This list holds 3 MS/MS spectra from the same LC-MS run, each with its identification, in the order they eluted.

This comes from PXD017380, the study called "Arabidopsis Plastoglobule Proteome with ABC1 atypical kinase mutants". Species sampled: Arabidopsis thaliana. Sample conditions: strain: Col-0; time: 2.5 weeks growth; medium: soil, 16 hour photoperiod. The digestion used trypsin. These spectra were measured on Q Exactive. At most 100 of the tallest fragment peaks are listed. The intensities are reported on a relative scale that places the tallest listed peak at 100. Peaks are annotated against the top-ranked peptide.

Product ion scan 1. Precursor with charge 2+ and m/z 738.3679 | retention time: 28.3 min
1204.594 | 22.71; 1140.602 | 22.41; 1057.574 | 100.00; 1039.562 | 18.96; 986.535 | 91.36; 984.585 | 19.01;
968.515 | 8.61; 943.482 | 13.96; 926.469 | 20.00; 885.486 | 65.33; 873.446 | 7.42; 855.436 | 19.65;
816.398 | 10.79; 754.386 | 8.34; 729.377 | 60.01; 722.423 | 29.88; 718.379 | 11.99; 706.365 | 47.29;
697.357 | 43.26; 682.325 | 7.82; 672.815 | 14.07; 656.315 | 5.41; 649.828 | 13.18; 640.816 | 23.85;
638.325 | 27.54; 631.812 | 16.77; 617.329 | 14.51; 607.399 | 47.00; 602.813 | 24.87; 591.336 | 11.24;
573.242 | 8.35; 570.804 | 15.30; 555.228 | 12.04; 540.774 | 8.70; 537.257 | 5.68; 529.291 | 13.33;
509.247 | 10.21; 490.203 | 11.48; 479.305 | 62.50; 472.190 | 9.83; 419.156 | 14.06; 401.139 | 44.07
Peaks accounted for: 479.31: y4 | 607.40: y5 | 722.42: y6 | 885.49: y7 | 986.54: y8 | 1057.57: y9 | 529.29: y9++ | 1204.59: y10 | 602.81: y10++ | 638.33: y11++ | 419.16: b4 | 490.20: b5 | 672.82: b12++ | 968.52: y8-H2O | 1039.56: y9-H2O | 472.19: b5-H2O | 573.24: b6-H2O | 706.37: precursor-CH4SO++ | 729.38: precursor-H2O++
Candidate: EAAM[Oxidation]ATYDKPIHI (99%)
Precursor error: +5.8 ppm
Cleavages seen: 9 of 12
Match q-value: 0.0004
Order not shown by the fragments: E1-A2, P10-H12

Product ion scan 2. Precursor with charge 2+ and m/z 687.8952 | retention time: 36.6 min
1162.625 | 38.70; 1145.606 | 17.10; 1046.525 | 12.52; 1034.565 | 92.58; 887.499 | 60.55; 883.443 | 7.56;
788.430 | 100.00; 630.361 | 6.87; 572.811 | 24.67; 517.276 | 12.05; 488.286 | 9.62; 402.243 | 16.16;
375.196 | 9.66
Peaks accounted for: 402.24: y3 | 517.28: y4 | 630.36: y5 | 788.43: y7 | 887.50: y8 | 1034.57: y9 | 1162.63: y10 | 488.29: b4 | 1145.61: y10-NH3 | 572.81: y10-H2O++
Candidate: LVQFVTGIDNIR (99%)
Precursor error: +6.6 ppm
Cleavages seen: 7 of 11
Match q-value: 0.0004
Order not shown by the fragments: L1-V2, T6-G7, N10-R12

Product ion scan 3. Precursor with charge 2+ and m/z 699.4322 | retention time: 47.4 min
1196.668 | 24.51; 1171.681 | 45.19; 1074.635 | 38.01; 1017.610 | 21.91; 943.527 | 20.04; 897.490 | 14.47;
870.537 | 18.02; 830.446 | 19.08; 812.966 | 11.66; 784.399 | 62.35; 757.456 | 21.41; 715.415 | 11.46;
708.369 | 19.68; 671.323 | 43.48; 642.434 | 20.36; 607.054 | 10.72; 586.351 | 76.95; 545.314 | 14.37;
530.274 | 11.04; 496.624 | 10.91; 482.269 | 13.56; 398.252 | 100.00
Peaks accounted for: 642.43: y6 | 757.46: y7 | 870.54: y8 | 1017.61: y9 | 1074.64: y10 | 1171.68: y11 | 586.35: y11++
Candidate: LLPGFLDAIIGIR (99%)
Precursor error: +4.0 ppm
Cleavages seen: 6 of 12
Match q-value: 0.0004
Order not shown by the fragments: A8-R13